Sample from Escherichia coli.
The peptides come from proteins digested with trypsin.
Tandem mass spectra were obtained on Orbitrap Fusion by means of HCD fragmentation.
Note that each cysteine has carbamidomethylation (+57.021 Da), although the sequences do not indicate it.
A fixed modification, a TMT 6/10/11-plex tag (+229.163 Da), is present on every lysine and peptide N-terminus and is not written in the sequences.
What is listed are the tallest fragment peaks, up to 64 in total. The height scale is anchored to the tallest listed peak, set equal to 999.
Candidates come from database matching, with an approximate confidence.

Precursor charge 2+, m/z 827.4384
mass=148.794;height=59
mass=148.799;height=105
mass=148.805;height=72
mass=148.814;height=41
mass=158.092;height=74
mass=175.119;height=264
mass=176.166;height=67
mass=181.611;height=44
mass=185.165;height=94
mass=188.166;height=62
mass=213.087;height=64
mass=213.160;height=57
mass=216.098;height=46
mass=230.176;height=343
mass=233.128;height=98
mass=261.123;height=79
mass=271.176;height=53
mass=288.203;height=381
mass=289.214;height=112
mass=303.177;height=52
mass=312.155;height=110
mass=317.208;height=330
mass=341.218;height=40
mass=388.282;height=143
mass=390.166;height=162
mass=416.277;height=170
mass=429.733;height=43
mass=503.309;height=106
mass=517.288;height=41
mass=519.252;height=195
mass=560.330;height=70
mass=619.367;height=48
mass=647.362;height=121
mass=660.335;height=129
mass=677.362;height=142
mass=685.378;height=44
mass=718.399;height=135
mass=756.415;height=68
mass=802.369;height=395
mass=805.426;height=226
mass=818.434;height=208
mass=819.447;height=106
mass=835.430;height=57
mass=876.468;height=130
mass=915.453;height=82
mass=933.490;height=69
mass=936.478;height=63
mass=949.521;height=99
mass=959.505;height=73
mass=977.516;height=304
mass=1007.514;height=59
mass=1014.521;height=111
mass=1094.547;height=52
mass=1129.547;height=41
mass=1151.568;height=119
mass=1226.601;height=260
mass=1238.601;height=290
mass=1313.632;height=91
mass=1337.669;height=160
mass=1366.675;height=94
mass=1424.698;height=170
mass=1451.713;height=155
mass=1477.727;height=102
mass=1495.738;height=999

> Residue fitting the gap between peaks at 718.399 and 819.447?
Spacing 101.048 -> threonine (T), residue mass 101.048.

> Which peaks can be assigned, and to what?
175.119 is y1+, 288.203 is y2+, 677.362 is y5+, 835.430 is y7+, 936.478 is y8+, 1007.514 is y9+, 1094.547 is y10+, 1151.568 is y11+, 1238.601 is y12+, 1337.669 is y13+, 317.208 is b1+, 416.277 is b2+, 503.309 is b3+, 560.330 is b4+, 647.362 is b5+, 718.399 is b6+, 819.447 is b7+, 876.468 is b8+, 977.516 is b9+, 1366.675 is b12+, 158.092 is y1-NH3+, 271.176 is y2-NH3+, 660.335 is y5-NH3+, 959.505 is b9-H2O+, 388.282 is a2+, 949.521 is a9+, 818.434 is precursor-H2O++, 216.098 is int(GSA), 233.128 is int(PY-CO), 261.123 is int(PY), 390.166 is int(PYE)

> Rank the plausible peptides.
{"SVSGSATGTPYELR": "very strong, 99%"}

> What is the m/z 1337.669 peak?
The peak at m/z 1337.669 belongs to y13+, i.e. the last 13 residues (VSGSATGTPYELR), charge 1+.

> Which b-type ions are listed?
b1, b2, b3, b4, b5, b6, b7, b8, b9 and b12.